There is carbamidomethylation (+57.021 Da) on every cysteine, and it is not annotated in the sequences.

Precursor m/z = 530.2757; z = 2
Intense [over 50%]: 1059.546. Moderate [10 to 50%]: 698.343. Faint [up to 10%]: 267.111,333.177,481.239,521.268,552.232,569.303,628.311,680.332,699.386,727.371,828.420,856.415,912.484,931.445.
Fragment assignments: 333.177 y_3, 569.303 y_5, 698.343 y_6, 912.484 y_7, 628.311 b_4, 727.371 b_5, 856.415 b_6, 680.332 y_6-H2O, 699.386 a_5, 828.420 a_6, 521.268 precursor-H2O++, 1059.546 precursor, 481.239 int(K[hydroxyisobutyryl]EH)
Call: FK[hydroxyisobutyryl]EHVEGK [90%]
Modifications: hydroxyisobutyrylation on K2
Calculated monoisotopic mass: 1058.5397 Da
Error: -2.7 ppm
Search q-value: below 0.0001
Observed mass: 1058.537 Da
Residues whose order the peaks leave open: G7-K8

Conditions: Species sampled: Mus musculus. Protein digestion was performed with trypsin. Mass spectrometer used: timsTOF Pro. Where isotope peaks gave a fragment's charge, it was converted to its singly charged m/z.